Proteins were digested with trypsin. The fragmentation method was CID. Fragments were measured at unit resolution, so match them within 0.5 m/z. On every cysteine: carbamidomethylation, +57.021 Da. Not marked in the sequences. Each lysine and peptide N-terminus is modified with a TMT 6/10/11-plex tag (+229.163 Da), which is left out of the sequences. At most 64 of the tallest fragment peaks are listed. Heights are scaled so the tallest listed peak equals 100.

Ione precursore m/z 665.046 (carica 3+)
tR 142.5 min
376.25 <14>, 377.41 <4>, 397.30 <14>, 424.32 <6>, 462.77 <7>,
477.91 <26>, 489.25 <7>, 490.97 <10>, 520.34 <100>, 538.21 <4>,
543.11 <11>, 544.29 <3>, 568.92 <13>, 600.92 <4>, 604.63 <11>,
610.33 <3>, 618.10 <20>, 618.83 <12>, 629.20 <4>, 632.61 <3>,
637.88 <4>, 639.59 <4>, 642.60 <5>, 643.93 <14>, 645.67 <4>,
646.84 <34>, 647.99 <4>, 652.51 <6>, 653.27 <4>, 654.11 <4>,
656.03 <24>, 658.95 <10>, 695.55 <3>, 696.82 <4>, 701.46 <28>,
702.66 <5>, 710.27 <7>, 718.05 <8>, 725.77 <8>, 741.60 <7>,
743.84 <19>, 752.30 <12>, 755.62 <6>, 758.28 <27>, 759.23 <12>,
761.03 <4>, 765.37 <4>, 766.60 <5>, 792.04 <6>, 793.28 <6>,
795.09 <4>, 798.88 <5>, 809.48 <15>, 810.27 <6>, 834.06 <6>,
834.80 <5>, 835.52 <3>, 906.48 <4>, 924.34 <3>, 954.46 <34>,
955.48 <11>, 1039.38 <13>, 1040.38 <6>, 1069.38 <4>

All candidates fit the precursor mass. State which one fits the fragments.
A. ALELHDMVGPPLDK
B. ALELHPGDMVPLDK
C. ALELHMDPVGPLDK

Best fit: C

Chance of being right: 0.99
Peak labels: [(376.25, "y1"), (377.41, "y1 isotope"), (397.30, "b5^2+"), (477.91, "y7^2+"), (490.97, "y2"), (520.34, "b7^2+"), (543.11, "b3"), (544.29, "b3 isotope"), (568.92, "b8^2+"), (600.92, "y9^2+"), (618.10, "b9^2+"), (646.84, "b10^2+"), (656.03, "b4"), (658.95, "precursor-18^3+"), (701.46, "y4"), (702.66, "y4 isotope"), (725.77, "y11^2+"), (752.30, "b12^2+"), (758.28, "y5"), (759.23, "y5 isotope"), (793.28, "b5"), (809.48, "b13^2+"), (924.34, "b6"), (954.46, "y7"), (955.48, "y7 isotope"), (1039.38, "b7"), (1040.38, "b7 isotope"), (1069.38, "y8")]